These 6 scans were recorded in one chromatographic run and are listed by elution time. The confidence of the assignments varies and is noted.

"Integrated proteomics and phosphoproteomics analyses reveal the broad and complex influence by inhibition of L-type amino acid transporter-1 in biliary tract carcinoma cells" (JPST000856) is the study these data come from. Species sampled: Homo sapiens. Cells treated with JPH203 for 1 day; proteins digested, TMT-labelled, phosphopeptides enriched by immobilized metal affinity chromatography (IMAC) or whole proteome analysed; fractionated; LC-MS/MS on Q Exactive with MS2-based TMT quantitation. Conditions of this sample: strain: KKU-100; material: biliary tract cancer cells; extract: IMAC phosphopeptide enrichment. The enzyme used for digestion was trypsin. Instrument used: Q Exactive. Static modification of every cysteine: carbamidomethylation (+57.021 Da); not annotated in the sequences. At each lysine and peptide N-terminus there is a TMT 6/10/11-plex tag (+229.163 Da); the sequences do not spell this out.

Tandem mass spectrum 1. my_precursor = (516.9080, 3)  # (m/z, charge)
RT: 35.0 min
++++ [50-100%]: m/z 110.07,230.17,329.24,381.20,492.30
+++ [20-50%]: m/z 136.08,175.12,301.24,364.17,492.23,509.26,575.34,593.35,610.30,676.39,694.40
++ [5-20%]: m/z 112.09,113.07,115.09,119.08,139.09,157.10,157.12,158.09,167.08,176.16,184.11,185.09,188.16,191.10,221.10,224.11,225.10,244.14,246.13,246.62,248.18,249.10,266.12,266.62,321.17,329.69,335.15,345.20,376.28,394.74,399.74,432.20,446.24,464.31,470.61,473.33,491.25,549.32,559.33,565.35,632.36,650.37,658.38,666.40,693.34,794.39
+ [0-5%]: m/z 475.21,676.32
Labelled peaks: 110.07 is immonium H; 112.09 is immonium R-NH3; 136.08 is immonium Y; 158.09 is y1-NH3; 175.12 is y1; 191.10 is y3-H3PO4++; 230.17 is whole tag; 244.14 is y2-H3PO4; 266.12 is int. QH; 301.24 is a1; 329.24 is b1; 381.20 is y3-H3PO4; 464.31 is a2; 492.30 is b2; 509.26 is y4-H3PO4; 565.35 is a3; 575.34 is b3-H2O; 593.35 is b3; 610.30 is y5-H3PO4; 666.40 is a4; 676.39 is b4-H2O; 694.40 is b4
Best hit: VYTTM[+15.9949]TQHS[+79.9663]R
Chance of being right: 99%
Other candidates: none

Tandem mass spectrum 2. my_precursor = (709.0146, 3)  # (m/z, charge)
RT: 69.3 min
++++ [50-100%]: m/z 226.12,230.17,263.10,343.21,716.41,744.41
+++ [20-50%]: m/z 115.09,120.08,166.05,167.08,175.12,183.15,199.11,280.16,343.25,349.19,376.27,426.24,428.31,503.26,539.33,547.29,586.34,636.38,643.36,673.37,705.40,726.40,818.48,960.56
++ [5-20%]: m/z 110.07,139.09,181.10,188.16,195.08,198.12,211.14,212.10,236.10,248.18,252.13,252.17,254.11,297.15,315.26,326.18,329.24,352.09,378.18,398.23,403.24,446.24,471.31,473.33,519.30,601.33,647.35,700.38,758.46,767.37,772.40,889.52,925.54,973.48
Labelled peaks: 175.12 is y1; 230.17 is whole tag; 297.15 is int. PQA; 315.26 is a1; 326.18 is y3-NH3; 343.21 is y3; 343.25 is b1; 426.24 is y4-H3PO4; 471.31 is b2; 539.33 is y5-H3PO4; 586.34 is b3; 636.38 is y6-H3PO4; 643.36 is b4; 716.41 is a5; 726.40 is b5-H2O; 744.41 is b5
Best hit: LQDGTPQAALS[+79.9663]PLT[+79.9663]PAR
Chance of being right: 98%
Other candidates: none

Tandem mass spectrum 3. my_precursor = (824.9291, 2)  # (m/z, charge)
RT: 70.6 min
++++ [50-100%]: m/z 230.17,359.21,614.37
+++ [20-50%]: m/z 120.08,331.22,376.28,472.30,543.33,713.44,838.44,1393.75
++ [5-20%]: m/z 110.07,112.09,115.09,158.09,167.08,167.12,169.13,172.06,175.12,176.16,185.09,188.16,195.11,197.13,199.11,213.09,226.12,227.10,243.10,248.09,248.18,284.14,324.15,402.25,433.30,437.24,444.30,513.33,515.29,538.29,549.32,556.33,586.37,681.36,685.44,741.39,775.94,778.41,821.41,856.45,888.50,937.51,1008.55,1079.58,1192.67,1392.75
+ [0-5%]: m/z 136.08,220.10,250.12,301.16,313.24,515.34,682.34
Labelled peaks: 112.09 is immonium R-NH3; 158.09 is y1-NH3; 167.12 is int. PP-CO; 169.13 is int. VP-CO; 175.12 is y1; 195.11 is int. PP; 197.13 is int. VP; 199.11 is int. PE-CO; 227.10 is int. PE; 230.17 is whole tag; 301.16 is y3-H3PO4; 324.15 is int. PPE; 331.22 is a1; 359.21 is b1; 437.24 is int. PPEL; 444.30 is a2; 472.30 is b2; 515.29 is y5-H3PO4; 515.34 is a3; 538.29 is int. PPELT; 543.33 is b3; 586.37 is a4; 614.37 is b4; 685.44 is a5; 713.44 is b5; 741.39 is y7-H3PO4; 775.94 is parent-H3PO4++; 838.44 is y8-H3PO4; 937.51 is y9-H3PO4; 1008.55 is y10-H3PO4; 1079.58 is y11-H3PO4; 1192.67 is y12-H3PO4
Best hit: ELAAVPPELTGS[+79.9663]R
Chance of being right: 85%
Other candidates: ELAAVPPELT[+79.9663]GSR - 10%
Too few site-determining ions to place the modification firmly.

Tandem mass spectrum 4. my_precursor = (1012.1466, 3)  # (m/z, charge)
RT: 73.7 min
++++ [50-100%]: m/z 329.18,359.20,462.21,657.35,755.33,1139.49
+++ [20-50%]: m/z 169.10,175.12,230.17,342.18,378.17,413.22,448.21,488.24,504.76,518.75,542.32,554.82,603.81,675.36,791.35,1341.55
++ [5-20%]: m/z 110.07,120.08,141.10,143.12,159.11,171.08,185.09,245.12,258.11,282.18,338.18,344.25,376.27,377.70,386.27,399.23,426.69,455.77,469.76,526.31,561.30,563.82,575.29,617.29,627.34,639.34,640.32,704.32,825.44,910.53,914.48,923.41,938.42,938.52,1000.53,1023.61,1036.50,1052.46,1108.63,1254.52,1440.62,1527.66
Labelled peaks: 120.08 is immonium F; 141.10 is int. PA-CO; 169.10 is int. PA; 175.12 is y1; 185.09 is int. PS; 230.17 is whole tag; 245.12 is y2-NH3; 282.18 is int. PAL; 329.18 is b4-H3PO4++; 342.18 is y3-NH3; 359.20 is y3; 377.70 is b5-H3PO4++; 378.17 is b4++; 386.27 is b1; 413.22 is b6-H3PO4++; 426.69 is b5++; 462.21 is b6++; 469.76 is b7-H3PO4++; 488.24 is y4; 518.75 is b7++; 526.31 is b8-H3PO4++; 542.32 is b3-H3PO4; 554.82 is b9-H3PO4++; 575.29 is b8++; 603.81 is b9++; 617.29 is y5; 657.35 is b4-H3PO4; 704.32 is y6; 755.33 is b4; 791.35 is y7; 825.44 is b6-H3PO4; 923.41 is b6; 938.42 is y8; 938.52 is b7-H3PO4; 1036.50 is b7; 1052.46 is y9; 1108.63 is b9-H3PO4; 1139.49 is y10; 1254.52 is y11; 1341.55 is y12; 1440.62 is y13; 1527.66 is y14
Best hit: RS[+79.9663]SDPALIGLSTSVSDSNFSSEEPSR
Chance of being right: 50%
Other candidates: RSS[+79.9663]DPALIGLSTSVSDSNFSSEEPSR - 45%
Too few site-determining ions to place the modification firmly.

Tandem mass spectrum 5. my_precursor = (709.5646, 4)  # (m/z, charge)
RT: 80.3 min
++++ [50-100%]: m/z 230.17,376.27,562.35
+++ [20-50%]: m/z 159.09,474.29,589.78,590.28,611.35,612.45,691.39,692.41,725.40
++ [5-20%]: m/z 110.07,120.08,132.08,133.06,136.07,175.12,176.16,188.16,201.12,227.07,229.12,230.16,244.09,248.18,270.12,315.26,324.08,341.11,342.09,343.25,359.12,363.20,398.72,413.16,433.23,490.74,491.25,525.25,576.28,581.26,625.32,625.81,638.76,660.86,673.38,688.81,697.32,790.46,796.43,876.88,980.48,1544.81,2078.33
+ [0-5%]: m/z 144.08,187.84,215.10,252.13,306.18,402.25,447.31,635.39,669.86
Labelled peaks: 110.07 is immonium H; 159.09 is immonium W; 201.12 is int. EV-CO; 215.10 is int. VD; 229.12 is int. EV; 230.17 is whole tag; 244.09 is int. DQ; 306.18 is b3++; 315.26 is a1; 343.25 is b1; 359.12 is int. DQD; 363.20 is b4++; 376.27 is y1; 398.72 is b5++; 433.23 is b6-H3PO4++; 474.29 is b2; 490.74 is b7-H3PO4++; 562.35 is y2; 611.35 is b3; 638.76 is b9-H3PO4++; 673.38 is y3-H2O; 691.39 is y3; 725.40 is b4; 790.46 is y4; 796.43 is b5; 980.48 is b7-H3PO4
Best hit: LMHNAS[+79.9663]DS[+79.9663]EVDQDDVVEWK
Chance of being right: 99%
Other candidates: none

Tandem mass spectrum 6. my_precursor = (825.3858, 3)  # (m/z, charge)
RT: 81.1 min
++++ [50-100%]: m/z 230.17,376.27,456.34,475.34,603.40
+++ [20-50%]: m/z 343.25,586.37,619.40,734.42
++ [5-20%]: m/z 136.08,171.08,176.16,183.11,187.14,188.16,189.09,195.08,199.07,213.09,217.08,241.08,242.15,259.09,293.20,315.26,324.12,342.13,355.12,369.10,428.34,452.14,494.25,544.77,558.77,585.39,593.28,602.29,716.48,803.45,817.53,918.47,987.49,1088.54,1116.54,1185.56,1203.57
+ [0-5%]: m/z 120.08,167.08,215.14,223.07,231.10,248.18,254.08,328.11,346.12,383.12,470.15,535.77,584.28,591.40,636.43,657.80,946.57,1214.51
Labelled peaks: 136.08 is immonium Y; 187.14 is int. TL-CO; 189.09 is int. ES-CO; 199.07 is int. ES-H2O; 213.09 is int. ET-H2O; 215.14 is int. TL; 217.08 is int. ES; 230.17 is whole tag; 231.10 is int. ET; 241.08 is int. EE-H2O; 242.15 is int. LQ; 259.09 is int. EE; 315.26 is a1; 328.11 is int. ESE-H2O; 343.25 is b1; 346.12 is int. ESE; 376.27 is y1; 428.34 is a2; 456.34 is b2; 475.34 is y2; 585.39 is y3-H2O; 586.37 is y3-NH3; 591.40 is a3; 603.40 is y3; 619.40 is b3; 716.48 is y4; 734.42 is b4; 803.45 is b5-H3PO4; 817.53 is y5; 918.47 is b6-H3PO4; 946.57 is y6; 1214.51 is b8-H3PO4
Best hit: IIYDS[+79.9663]DS[+79.9663]ESEETLQVK
Chance of being right: 70%
Other candidates: IIYDS[+79.9663]DSES[+79.9663]EETLQVK - 20%
Too few site-determining ions to place the modification firmly.